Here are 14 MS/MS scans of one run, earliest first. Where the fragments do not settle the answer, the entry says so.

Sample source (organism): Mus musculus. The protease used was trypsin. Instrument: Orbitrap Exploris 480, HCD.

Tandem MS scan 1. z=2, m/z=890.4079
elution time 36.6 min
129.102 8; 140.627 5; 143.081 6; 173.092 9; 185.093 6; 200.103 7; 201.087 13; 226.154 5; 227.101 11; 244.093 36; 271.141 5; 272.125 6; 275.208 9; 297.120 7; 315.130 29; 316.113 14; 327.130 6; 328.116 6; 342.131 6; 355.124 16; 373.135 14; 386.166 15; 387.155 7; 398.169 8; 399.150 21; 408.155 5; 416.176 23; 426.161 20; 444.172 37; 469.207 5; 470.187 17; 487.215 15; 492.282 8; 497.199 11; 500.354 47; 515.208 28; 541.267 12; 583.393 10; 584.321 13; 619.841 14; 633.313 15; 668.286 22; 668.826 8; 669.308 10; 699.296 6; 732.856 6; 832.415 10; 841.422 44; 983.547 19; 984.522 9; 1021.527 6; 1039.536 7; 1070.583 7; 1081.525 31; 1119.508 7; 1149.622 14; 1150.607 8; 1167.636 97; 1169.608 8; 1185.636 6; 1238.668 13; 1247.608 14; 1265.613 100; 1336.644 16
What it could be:
#1 AEDGAAPSPSSET[Phospho]PKKK (confidence 85%)
#2 AEDGAAPSPSS[Phospho]ETPKKK (confidence 5%)
#3 AEDGAAPSPS[Phospho]SETPKKK (confidence 5%)
Too few site-determining ions to place the modification firmly.
Peaks accounted for, assuming the first: y11 at 1265.613; y11-H3PO4 at 1167.636; y4 at 500.354; precursor-H3PO4 2+ at 841.422; b5 at 444.172; internal-DGA at 244.093; y9 at 1081.525; internal-DGAA at 315.130; b6 at 515.208; a5 at 416.176; b5-H2O at 426.161; y9-H3PO4 at 983.547; b4-H2O at 355.124; y12 at 1336.644; y11 2+ at 633.313; a6 at 487.215; b4 at 373.135; y12-H3PO4 2+ at 619.841; y11-H2O at 1247.608; b3 at 316.113; b2 at 201.087; y11-H3PO4 2+ at 584.321; y12-H3PO4 at 1238.668; y9 2+ at 541.267; b6-H2O at 497.199; y5-H3PO4 at 583.393; y2 at 275.208; a2 at 173.092; y1-H2O at 129.102; y9-H3PO4 2+ at 492.282; y12 2+ at 668.826; y10-H3PO4 at 1070.583; internal-GAA at 200.103; internal-PS at 185.093; internal-SPS at 272.125; internal-AA at 143.081; b8 at 699.296; y14 2+ at 732.856; internal-PK at 226.154

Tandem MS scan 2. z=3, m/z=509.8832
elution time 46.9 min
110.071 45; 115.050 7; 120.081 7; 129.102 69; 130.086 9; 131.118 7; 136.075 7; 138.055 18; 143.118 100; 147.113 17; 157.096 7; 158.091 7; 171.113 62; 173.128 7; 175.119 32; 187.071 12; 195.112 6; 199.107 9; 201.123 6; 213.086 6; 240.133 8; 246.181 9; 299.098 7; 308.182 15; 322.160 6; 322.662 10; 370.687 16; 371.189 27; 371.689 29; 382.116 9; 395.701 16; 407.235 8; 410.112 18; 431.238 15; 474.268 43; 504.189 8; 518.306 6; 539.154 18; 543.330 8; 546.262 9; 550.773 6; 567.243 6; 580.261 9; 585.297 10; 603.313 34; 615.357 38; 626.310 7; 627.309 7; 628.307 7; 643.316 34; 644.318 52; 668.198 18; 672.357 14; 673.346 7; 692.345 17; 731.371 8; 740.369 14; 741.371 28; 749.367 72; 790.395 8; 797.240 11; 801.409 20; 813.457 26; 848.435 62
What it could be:
#1 C[Pyro-carbamidomethyl]EHEEEKEGLER (confidence 75%)
#2 other (confidence 25%)
Peaks accounted for: immonium H at 110.071; y4 at 474.268; y5 at 603.313; y1 at 175.119; b5 at 668.198; b4 at 539.154; b3 at 410.112; b6 at 797.240; y5-H2O at 585.297; a3 at 382.116; y1-NH3 at 158.091

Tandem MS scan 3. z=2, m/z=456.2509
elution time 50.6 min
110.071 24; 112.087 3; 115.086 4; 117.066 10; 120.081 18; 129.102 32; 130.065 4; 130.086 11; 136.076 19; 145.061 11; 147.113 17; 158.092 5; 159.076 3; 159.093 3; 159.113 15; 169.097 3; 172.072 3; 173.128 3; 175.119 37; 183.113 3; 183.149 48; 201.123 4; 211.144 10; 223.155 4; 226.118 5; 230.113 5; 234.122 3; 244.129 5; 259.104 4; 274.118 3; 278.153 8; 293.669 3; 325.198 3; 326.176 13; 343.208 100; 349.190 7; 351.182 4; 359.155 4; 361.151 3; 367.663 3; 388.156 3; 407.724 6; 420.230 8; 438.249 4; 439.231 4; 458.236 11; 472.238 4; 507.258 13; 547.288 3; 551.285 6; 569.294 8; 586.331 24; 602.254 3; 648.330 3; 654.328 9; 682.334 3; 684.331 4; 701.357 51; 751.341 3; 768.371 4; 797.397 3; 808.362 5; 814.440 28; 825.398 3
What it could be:
#1 PLDKDPAR (confidence 99%)
Peaks accounted for: y3 at 343.208; y6 at 701.357; a2 at 183.149; y1 at 175.119; y7 at 814.440; y5 at 586.331; y4 at 458.236; b2 at 211.144; b5 at 569.294; y7 2+ at 407.724; b5-H2O at 551.285; y1-NH3 at 158.092; internal-DK at 244.129; y6-NH3 at 684.331; y6 2+ at 351.182; internal-LDKD at 472.238; internal-DKD at 359.155; immonium R-NH3 at 112.087; y3-H2O at 325.198; b6-H2O at 648.330; internal-PA at 169.097; y5 2+ at 293.669

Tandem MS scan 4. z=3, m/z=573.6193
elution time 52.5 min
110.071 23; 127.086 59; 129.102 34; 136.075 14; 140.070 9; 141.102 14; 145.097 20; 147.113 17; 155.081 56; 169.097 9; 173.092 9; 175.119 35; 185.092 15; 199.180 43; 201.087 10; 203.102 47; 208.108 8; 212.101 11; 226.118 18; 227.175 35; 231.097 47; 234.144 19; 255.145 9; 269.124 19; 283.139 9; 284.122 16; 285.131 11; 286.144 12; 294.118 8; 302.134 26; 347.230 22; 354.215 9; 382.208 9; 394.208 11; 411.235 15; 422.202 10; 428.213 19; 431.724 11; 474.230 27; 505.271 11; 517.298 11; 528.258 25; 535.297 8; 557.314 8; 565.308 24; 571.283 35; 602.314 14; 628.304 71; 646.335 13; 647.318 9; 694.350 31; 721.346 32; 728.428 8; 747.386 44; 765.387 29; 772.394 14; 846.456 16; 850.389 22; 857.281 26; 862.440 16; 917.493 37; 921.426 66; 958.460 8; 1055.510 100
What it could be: no peptide assigned

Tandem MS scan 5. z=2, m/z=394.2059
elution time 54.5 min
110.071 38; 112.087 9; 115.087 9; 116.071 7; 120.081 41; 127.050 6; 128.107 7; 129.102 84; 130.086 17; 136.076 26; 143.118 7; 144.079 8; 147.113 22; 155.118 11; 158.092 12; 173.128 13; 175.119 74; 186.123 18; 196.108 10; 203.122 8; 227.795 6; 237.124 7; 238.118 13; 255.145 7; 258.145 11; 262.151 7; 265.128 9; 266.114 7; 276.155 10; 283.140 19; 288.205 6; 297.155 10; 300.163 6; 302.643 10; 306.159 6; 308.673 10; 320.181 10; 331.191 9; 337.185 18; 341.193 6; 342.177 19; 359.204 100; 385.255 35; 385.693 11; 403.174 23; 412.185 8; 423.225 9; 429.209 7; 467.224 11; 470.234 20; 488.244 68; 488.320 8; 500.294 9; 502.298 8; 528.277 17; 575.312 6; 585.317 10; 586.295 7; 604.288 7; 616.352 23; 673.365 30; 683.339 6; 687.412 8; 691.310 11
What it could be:
#1 NGKEPSR (confidence 99%)
Peaks accounted for: y3 at 359.204; y1 at 175.119; y4 at 488.244; y6 at 673.365; y4-H2O at 470.234; b3-NH3 at 283.140; y3-NH3 at 342.177; internal-GK at 186.123; y6 2+ at 337.185; y1-NH3 at 158.092; internal-KE at 258.145; precursor-NH3 2+ at 385.693; y5 2+ at 308.673; immonium R-NH3 at 112.087; b4-NH3 at 412.185; a2 at 144.079; y2 at 262.151; b4 at 429.209; y3-H2O at 341.193; b3 at 300.163

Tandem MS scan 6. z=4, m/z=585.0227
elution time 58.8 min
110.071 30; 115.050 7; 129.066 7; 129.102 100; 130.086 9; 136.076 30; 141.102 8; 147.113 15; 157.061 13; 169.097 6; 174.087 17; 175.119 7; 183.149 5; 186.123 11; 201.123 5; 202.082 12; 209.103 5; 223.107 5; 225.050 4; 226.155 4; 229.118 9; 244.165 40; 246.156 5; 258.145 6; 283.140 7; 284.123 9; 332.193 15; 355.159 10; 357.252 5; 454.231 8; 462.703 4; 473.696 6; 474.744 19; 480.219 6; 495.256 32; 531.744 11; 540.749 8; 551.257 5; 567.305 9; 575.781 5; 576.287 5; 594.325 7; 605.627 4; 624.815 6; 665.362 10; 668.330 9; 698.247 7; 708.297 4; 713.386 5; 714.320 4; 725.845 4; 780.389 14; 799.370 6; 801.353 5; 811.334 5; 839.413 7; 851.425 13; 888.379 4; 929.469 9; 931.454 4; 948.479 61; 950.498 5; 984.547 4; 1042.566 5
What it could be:
#1 NSSYAHGGLDSN[Deamidated]GKPADAVYGQK (confidence 98%)
Peaks accounted for: y1-H2O at 129.102; y9 at 948.479; y4 at 495.256; immonium Y at 136.076; immonium H at 110.071; y9 2+ at 474.744; a2 at 174.087; y1 at 147.113; y3 at 332.193; y7 at 780.389; y8 at 851.425; b2 at 202.082; internal-GK at 186.123; y6 at 665.362; internal-PADA at 355.159; internal-PAD at 284.123; y13 2+ at 668.330; y1-NH3 at 130.086; y11 2+ at 567.305; internal-LD at 229.118; internal-PADAV at 454.231; internal-PA-CO at 141.102; internal-GG at 115.050; y17 2+ at 839.413; y5 at 594.325; internal-PA at 169.097; y12 2+ at 624.815; y2-NH3 at 258.145; internal-AH at 209.103; internal-LD-CO at 201.123; y14 2+ at 725.845; internal-KP at 226.155; y9-NH3 at 931.454; y18 3+ at 605.627

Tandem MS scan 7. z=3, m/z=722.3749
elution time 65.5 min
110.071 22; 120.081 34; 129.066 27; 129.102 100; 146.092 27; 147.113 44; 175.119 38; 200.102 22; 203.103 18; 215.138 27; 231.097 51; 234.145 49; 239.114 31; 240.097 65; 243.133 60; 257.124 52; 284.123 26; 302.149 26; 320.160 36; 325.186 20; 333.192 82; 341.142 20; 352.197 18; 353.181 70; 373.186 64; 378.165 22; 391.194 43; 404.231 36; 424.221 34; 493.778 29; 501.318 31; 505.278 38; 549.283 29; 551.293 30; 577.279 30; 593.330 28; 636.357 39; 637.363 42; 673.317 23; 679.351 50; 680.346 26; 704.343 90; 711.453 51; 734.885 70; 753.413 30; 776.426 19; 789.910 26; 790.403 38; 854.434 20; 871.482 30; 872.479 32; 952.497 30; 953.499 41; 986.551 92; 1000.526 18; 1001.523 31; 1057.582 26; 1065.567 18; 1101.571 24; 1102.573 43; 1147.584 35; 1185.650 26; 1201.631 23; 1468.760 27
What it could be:
#1 QQLAQQPAN[Deamidated]GAAPLKEDAVSK (confidence 85%)
#2 other (confidence 15%)
Peaks accounted for: y1-H2O at 129.102; y9 at 986.551; b3-NH3 at 353.181; y15 2+ at 734.885; b2-NH3 at 240.097; b2 at 257.124; b6-H2O at 679.351; y2 at 234.145; y1 at 147.113; y16-NH3 2+ at 790.403; b4-NH3 at 424.221; y8-NH3 at 872.479; b2-H2O at 239.114; y8-H2O at 871.482; b5-H2O at 551.293; y9 2+ at 493.778; y12 2+ at 593.330; y15 at 1468.760; y12 at 1185.650; y10 at 1057.582; y16-H2O 2+ at 789.910; internal-PAN[Deamidated] at 284.123; internal-GAA at 200.102; y17-NH3 2+ at 854.434; b3-H2O at 352.197

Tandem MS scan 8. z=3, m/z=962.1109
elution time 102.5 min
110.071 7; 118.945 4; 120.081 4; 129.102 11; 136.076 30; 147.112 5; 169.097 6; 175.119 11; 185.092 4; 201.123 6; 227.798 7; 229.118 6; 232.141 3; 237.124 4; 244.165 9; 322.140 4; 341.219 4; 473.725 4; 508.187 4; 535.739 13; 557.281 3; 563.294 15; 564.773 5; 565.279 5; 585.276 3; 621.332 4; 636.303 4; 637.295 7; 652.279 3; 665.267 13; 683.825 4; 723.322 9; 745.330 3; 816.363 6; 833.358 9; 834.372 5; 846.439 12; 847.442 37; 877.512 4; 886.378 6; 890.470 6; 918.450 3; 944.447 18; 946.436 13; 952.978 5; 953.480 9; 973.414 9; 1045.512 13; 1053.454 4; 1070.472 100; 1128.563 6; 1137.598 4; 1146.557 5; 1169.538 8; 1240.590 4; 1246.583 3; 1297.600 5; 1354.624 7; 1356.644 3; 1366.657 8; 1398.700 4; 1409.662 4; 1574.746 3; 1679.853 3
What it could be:
#1 YGHSGYPALVTYGYGGAVPSYC[Carbamidomethyl]PAYGR with an M+1 precursor (confidence 99%)
Peaks accounted for: y9 at 1070.472; immonium Y at 136.076; y5 at 563.294; y9 2+ at 535.739; b6 at 665.267; b10 at 1045.512; b9 at 946.436; y1 at 175.119; b8 at 833.358; y6 at 723.322; y8 at 973.414; y10 at 1169.538; b13 at 1366.657; y13 at 1354.624; immonium H at 110.071; internal-VT at 201.123; internal-PA at 169.097; y7 at 886.378; y12 at 1297.600; b11-H2O 2+ isotope at 565.279; b11-H2O 2+ at 564.773; b11 at 1146.557; y9-NH3 at 1053.454; internal-PS at 185.092; internal-TYG at 322.140; y11 at 1240.590; internal-PSYC[Carbamidomethyl] at 508.187; b9 2+ at 473.725; b13 2+ at 683.825; y2 at 232.141; a9 at 918.450; y10 2+ at 585.276

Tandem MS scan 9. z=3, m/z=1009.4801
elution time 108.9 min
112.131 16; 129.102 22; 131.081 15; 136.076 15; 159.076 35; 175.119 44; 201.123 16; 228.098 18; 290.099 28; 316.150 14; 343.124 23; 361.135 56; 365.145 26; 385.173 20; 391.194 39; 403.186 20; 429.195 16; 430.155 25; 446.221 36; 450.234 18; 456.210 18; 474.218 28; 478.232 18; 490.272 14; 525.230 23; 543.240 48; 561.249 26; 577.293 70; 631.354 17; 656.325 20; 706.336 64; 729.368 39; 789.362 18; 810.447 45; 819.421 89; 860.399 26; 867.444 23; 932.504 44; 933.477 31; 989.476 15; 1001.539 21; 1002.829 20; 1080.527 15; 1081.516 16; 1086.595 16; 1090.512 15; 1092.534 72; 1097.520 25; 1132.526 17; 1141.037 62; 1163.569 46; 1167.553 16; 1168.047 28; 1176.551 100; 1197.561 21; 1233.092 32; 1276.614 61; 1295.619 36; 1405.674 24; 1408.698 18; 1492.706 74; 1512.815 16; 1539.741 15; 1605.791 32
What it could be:
#1 ASSDLSIASSEEDKLSQNAC[Carbamidomethyl]ILESVSER with an M+1 precursor (confidence 99%)
Peaks accounted for: y21 2+ at 1176.551; y7 at 819.421; y13 at 1492.706; y9 at 1092.534; y5 at 577.293; y6 at 706.336; y20 2+ at 1141.037; y23 2+ at 1276.614; b4 at 361.135; b6-H2O at 543.240; y10 at 1163.569; y8 at 932.504; y1 at 175.119; y3 at 391.194; a5 at 446.221; b2 at 159.076; y14 at 1605.791; y22 2+ at 1233.092; b5 at 474.218; y21-NH3 2+ at 1168.047; internal-SSD at 290.099; b6 at 561.249; y19 2+ at 1097.520; y12 at 1405.674; b4-H2O at 343.124; y15 2+ at 867.444; b7-H2O at 656.325; b3-H2O at 228.098; b5-H2O at 456.210; y20-NH3 2+ at 1132.526; internal-LS at 201.123; y21-H2O 2+ at 1167.553; a2 at 131.081; y17 2+ at 989.476; internal-SDL at 316.150

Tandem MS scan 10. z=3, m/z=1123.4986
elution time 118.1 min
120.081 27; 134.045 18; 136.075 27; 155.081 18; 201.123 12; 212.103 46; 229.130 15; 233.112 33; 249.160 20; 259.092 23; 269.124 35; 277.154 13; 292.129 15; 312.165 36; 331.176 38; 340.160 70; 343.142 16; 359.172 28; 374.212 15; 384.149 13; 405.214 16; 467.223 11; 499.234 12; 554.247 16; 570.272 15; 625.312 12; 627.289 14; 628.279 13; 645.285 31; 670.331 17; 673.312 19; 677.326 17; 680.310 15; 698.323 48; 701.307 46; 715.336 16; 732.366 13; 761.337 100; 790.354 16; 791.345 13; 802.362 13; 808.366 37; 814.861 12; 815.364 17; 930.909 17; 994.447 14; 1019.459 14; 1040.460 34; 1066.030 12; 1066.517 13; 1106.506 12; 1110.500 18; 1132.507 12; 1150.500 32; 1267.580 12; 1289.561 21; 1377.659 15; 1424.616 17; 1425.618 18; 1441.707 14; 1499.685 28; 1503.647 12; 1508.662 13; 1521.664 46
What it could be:
#1 LYQSAGGMPGGMPGGFPGGGAPPSGGASSGPTIEEVD and a sodium ion in place of a proton (+21.982 Da), position not fixed by the fragments (confidence 40%)
#2 other (confidence 60%)
Peaks accounted for: internal-PGGGA at 340.160; y16 at 1521.664; internal-PGG at 212.103; b8 at 808.366; internal-PGGG at 269.124; y2 at 233.112; b12 at 1150.500; internal-PGGF at 359.172; immonium F at 120.081; immonium Y at 136.075; a2 at 249.160; y15 isotope at 1425.618; y1 at 134.045; b7 at 677.326; y15 at 1424.616; b8-H2O at 790.354; b3 at 405.214; internal-GGMP at 343.142; b11 at 1019.459; b2 at 277.154; b8-NH3 at 791.345; b16 at 1508.662; y16-H2O at 1503.647; internal-PPSGGA at 467.223

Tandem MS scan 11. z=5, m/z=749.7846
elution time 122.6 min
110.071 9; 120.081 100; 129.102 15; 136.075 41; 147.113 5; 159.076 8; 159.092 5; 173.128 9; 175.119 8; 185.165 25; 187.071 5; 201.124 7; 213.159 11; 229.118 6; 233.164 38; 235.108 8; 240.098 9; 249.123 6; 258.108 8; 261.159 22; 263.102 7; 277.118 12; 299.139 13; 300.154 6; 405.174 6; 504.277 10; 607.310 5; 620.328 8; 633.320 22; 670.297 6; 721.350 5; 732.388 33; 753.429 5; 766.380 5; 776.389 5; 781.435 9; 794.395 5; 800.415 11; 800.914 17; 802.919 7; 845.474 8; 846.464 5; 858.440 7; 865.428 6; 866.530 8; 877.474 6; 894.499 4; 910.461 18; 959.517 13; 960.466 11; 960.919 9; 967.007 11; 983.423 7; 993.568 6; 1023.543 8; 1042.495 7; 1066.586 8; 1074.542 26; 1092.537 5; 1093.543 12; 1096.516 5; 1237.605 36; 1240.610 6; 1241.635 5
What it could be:
#1 VIMLSHQEQELQDFLLSQMSQHQVHAVQQLAK with an M+1 precursor (confidence 80%)
#2 other (confidence 20%)
Peaks accounted for: immonium F at 120.081; a2 at 185.165; y16 2+ at 910.461; y1-H2O at 129.102; y17 2+ at 967.007; b2 at 213.159; immonium H at 110.071; y18 2+ at 1023.543; y2-NH3 at 201.124; y14 2+ at 802.919; y15-NH3 2+ at 858.440; y9 at 993.568; y14-NH3 2+ at 794.395; y1 at 147.113; y16 3+ at 607.310

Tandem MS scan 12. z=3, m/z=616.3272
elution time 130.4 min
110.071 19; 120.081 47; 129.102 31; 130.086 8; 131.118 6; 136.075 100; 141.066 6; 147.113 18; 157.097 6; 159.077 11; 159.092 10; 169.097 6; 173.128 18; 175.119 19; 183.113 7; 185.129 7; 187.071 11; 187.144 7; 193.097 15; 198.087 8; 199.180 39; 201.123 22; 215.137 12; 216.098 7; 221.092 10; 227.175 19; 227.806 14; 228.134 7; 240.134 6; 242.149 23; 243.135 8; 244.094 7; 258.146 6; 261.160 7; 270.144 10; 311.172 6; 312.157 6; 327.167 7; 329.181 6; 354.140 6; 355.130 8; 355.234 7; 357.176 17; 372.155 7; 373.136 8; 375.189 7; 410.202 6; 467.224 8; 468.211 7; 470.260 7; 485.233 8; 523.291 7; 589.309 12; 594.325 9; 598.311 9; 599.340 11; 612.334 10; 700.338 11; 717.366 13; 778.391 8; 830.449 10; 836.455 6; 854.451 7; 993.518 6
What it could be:
#1 PSAATLALEYLQGWAQK (confidence 90%)
Peaks accounted for: immonium Y at 136.075; y1-H2O at 129.102; y1 at 147.113; y6 at 717.366; y5 at 589.309; y6-NH3 at 700.338; b7 at 612.334; immonium W at 159.092; y7 at 830.449; b7-H2O at 594.325; y1-NH3 at 130.086; b4 at 327.167; b6-H2O at 523.291; b9 at 854.451; a3 at 228.134; b5-H2O at 410.202; b9-H2O at 836.455; y2-NH3 at 258.146; y3-NH3 at 329.181; y8 at 993.518; a2 at 157.097

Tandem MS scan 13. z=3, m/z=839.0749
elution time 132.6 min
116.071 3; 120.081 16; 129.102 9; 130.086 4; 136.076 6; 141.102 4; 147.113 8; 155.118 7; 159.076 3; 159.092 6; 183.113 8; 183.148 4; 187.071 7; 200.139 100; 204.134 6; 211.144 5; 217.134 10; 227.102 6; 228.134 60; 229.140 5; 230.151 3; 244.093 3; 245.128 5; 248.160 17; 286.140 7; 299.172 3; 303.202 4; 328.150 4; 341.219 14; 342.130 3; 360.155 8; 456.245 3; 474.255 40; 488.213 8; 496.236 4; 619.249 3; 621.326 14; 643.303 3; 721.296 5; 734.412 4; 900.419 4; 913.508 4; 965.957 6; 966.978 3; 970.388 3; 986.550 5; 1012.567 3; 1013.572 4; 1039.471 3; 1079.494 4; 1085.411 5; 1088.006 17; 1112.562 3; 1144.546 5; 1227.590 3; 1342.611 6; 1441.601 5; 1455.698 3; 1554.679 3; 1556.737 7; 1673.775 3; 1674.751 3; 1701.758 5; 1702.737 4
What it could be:
#1 NIIPFDQMTIDDLNEIFPETK plus a sodium ion in place of a proton (+21.982 Da), site not determined (confidence 90%)
Peaks accounted for: a2 at 200.139; b2 at 228.134; y4 at 474.255; y18 2+ at 1088.006; y2 at 248.160; immonium F at 120.081; b3 at 341.219; y5 at 621.326; internal-PF-CO at 217.134; y1-H2O at 129.102; internal-PFDQ at 488.213; internal-PFD at 360.155; y1 at 147.113; y13 at 1556.737; internal-PE at 227.102; y11 at 1342.611; internal-IP at 211.144; internal-PF at 245.128; y19 2+ at 1144.546; internal-PET at 328.150; internal-IP-CO at 183.148; y6 at 734.412; y18-NH3 2+ at 1079.494; y1-NH3 at 130.086; internal-DQ at 244.093; y17 2+ at 1039.471; y12 at 1455.698; y4-H2O at 456.245; y2-H2O at 230.151; y2-NH3 2+ at 116.071; y10 at 1227.590

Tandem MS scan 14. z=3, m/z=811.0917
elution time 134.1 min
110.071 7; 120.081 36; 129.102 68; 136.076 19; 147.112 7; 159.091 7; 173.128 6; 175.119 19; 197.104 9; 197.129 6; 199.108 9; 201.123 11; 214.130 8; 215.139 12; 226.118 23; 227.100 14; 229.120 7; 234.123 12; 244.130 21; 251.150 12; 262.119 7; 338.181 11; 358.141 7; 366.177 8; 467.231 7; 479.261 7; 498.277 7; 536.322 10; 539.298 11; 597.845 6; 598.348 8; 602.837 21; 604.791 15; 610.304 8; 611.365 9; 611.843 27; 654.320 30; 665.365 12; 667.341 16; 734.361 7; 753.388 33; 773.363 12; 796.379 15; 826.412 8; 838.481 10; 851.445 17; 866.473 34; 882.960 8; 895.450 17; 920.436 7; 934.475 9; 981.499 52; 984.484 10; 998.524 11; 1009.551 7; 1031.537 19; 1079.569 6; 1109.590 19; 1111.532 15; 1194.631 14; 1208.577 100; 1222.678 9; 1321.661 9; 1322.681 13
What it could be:
#1 GRPLDDVIDKLPEMWETLFR with an M+1 precursor (confidence 99%)
Peaks accounted for: y9 at 1208.577; b9 at 981.499; immonium F at 120.081; b8 at 866.473; b7 at 753.388; b6 at 654.320; b11 2+ at 611.843; internal-DK at 244.130; b11-H2O 2+ at 602.837; b10 at 1109.590; y1 at 175.119; y6 at 851.445; y9 2+ at 604.791; y8 at 1111.532; internal-PE at 227.100; y5 at 665.365; internal-TL at 215.139; internal-LD-CO at 201.123; b5 at 539.298; y4 at 536.322; a8 at 838.481; b11 at 1222.678; b2-NH3 at 197.104; internal-PE-CO at 199.108; y10 at 1321.661; b2 at 214.130; immonium W at 159.091; internal-LD at 229.120; internal-PEM at 358.141; internal-TL-H2O at 197.129